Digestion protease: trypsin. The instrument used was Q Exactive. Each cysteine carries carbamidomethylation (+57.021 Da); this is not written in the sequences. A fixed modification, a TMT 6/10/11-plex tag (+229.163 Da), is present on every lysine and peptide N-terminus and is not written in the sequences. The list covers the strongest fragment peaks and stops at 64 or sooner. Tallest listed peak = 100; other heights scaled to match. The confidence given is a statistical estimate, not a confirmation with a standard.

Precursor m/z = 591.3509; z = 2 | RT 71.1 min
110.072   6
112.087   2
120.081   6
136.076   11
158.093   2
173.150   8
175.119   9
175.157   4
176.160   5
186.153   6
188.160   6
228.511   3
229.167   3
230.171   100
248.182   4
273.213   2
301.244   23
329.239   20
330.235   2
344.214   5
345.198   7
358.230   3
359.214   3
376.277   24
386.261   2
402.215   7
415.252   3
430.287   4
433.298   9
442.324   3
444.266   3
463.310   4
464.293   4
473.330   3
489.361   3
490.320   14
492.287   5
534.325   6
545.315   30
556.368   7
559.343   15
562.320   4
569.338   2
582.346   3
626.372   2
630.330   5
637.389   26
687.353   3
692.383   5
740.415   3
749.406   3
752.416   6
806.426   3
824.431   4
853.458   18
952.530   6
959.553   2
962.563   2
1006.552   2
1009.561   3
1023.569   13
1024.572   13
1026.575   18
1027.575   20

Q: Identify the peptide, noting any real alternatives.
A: VTDFGGK
Posterior probability: 0.99
Could also be: -

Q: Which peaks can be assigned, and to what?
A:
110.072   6 ?
112.087   2 ?
120.081   6 F immonium
136.076   11 ?
158.093   2 ?
173.150   8 ?
175.119   9 ?
175.157   4 ?
176.160   5 ?
186.153   6 ?
188.160   6 ?
228.511   3 ?
229.167   3 ?
230.171   100 whole tag
248.182   4 ?
273.213   2 ?
301.244   23 a1
329.239   20 b1
330.235   2 ?
344.214   5 ?
345.198   7 ?
358.230   3 ?
359.214   3 ?
376.277   24 y1
386.261   2 ?
402.215   7 ?
415.252   3 ?
430.287   4 b2
433.298   9 y2
442.324   3 ?
444.266   3 ?
463.310   4 ?
464.293   4 ?
473.330   3 ?
489.361   3 ?
490.320   14 y3
492.287   5 ?
534.325   6 ?
545.315   30 b3
556.368   7 ?
559.343   15 ?
562.320   4 ?
569.338   2 ?
582.346   3 parent-H2O++
626.372   2 ?
630.330   5 ?
637.389   26 y4
687.353   3 ?
692.383   5 b4
740.415   3 ?
749.406   3 b5
752.416   6 y5
806.426   3 b6
824.431   4 ?
853.458   18 y6
952.530   6 ?
959.553   2 ?
962.563   2 ?
1006.552   2 ?
1009.561   3 ?
1023.569   13 ?
1024.572   13 ?
1026.575   18 ?
1027.575   20 ?

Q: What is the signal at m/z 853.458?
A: m/z 853.458 = y6; the last 6 residues (TDFGGK), charge 1+.

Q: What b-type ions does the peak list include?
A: b1, b2, b3, b4, b5 and b6.

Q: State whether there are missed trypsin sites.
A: No, none.

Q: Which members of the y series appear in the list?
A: y1, y2, y3, y4, y5 and y6.